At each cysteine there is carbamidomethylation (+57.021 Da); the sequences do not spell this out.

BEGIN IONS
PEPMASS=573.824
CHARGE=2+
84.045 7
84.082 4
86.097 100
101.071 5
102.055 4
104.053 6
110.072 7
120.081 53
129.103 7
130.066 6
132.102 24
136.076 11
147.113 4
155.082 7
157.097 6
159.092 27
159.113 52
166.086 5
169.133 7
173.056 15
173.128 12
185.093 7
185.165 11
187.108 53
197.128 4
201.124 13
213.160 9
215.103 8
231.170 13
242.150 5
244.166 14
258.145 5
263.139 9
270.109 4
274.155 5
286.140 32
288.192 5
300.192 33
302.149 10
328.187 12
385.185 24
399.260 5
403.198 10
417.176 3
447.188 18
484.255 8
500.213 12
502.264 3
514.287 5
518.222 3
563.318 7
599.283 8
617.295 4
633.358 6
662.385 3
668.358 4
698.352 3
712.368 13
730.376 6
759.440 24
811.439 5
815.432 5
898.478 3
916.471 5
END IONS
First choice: SVLVDPGFTVL
How sure: 0.99
Could also be: none
Modified residues: none
Calculated mass: 1145.6332 Da
Share of listed intensity explained: 56%
Bonds covered: 8 of 10
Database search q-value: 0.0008
Protein: NADH-ubiquinone oxidoreductase 75 kDa subunit, mitochondrial (NEMVEDRAFT_v1g226219, A7RI03)
Protein positions: 44-54
Species: Nematostella vectensis
Precursor neutral mass: 1145.633 Da
Specificity: one end was not made by the enzyme
Residues the ladder does not order: S1-V2, P6-G7
Annotation: L/I immonium (86.097); F immonium (120.081); b2 (187.108); a2 (159.113); b3 (300.192); y1 (132.102); TV internal (201.124); y2 (231.170); LVD internal (328.187); TV-CO internal (173.128); PGFT internal (403.198); PGF internal (302.149); y2-H2O (213.160); VD internal (215.103); PG internal (155.082); y6 (633.358); y7-H2O (730.376); b4 (399.260); b5 (514.287); b8 (815.432); b9 (916.471); DPG internal (270.109); b7 (668.358); PGFTV internal (502.264); DPGF internal (417.176)

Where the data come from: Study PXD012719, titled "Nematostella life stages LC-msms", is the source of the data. The sample is from Nematostella vectensis. The digestion used trypsin. Analysis was carried out on Q Exactive. Fragment m/z values are singly charged equivalents where a charge could be assigned, and as recorded otherwise.